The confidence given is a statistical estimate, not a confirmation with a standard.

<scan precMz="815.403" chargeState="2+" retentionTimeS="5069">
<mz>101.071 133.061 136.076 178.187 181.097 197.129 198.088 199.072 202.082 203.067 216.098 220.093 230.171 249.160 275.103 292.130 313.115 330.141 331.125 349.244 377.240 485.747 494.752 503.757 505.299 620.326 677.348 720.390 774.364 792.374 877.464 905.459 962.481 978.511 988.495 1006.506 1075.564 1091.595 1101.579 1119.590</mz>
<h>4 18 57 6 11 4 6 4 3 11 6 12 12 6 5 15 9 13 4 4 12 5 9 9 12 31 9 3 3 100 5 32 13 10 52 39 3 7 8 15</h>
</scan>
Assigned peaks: y1 +N = 133.061; y2 +S = 220.093; b1 +(+229.16)-F = 377.240; b2 +Q = 505.299; b3 +D = 620.326; b4 +G = 677.348; b5 +D = 792.374; b6 +L = 905.459; b7 +T = 1006.506; b8 +L = 1119.590; y2-18 = 202.082; y2-17 = 203.067; y3-18 = 330.141; y3-17 = 331.125; b5-18 = 774.364; b7-18 = 988.495; b8-18 = 1101.579; a1 = 349.244; a6 = 877.464; a7 = 978.511; a8 = 1091.595; internal QS-18 = 198.088; internal QS = 216.098; internal YQ = 292.130; Imm-Q = 101.071; Imm-Y = 136.076; cleaved tag = 230.171
Best candidate: (+229.16)-FQDGDLTLYQSN
Assignment confidence: 99%
Competing matches: none
PTMs: a TMT 6/10/11-plex tag on the N-terminus
Elemental formula: C69[13C]4H109N16[15N]O25
Theoretical neutral mass: 1628.7885 Da
Backbone bonds with an ion: 10 of 11
Termini: one end was not made by the enzyme
Order not fixed by the main ion series: Y9-Q10

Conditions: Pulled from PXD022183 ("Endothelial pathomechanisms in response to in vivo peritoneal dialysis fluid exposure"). Sample from Homo sapiens. Protein cleavage by trypsin. For these measurements the instrument was Q Exactive and fragmentation was done by HCD.